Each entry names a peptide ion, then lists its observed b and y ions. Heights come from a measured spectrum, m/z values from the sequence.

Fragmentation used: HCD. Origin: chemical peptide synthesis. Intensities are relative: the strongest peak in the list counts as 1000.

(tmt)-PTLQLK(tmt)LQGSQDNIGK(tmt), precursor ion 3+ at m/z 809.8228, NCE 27
884.52 : 1000 (b12++);
660.42 : 571 (y4);
690.95 : 571 (b8++);
433.30 : 428 (y2);
570.38 : 428 (b6++);
626.92 : 428 (b7++);
762.98 : 286 (b10++);
998.09 : 286 (b14++);
1047.56 : 286 (y8);
376.28 : 143 (y1);
719.46 : 143 (b9++);
775.45 : 143 (y5);
823.49 : 143 (y11++);
827.01 : 143 (b11++);
941.54 : 143 (b13++);
944.06 : 143 (y13++)

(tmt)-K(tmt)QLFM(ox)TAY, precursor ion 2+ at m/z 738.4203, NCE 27
647.88 : 1000 (b7++);
612.36 : 620 (b6++);
561.84 : 400 (b5++);
488.32 : 260 (b4++);
587.43 : 60 (b1);
975.64 : 50 (b4);
828.57 : 40 (b3);
182.08 : 30 (y1);
253.12 : 30 (y2);
1122.67 : 30 (b5);
354.17 : 20 (y3);
501.20 : 20 (y4);
715.49 : 20 (b2)

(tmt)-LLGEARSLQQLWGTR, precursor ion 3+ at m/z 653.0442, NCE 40
175.12 : 1000 (y1);
642.40 : 951 (b4);
658.37 : 780 (y11++);
343.25 : 756 (b1);
663.39 : 756 (b10++);
1088.58 : 488 (y9);
519.27 : 415 (y4);
632.35 : 415 (y5);
513.36 : 390 (b3);
888.47 : 390 (y7);
599.36 : 366 (b9++);
760.41 : 366 (y6);
333.19 : 342 (y3);
456.34 : 317 (b2);
719.93 : 317 (b11++);
713.44 : 293 (b5);
807.94 : 293 (y14++);
1001.55 : 268 (y8);
892.01 : 195 (b14++);
435.27 : 171 (b6++);
751.40 : 171 (y13++);
535.33 : 98 (b8++);
841.48 : 98 (b13++);
276.17 : 73 (y2);
478.79 : 73 (b7++);
622.85 : 49 (y10++);
812.97 : 49 (b12++);
1325.77 : 49 (b10)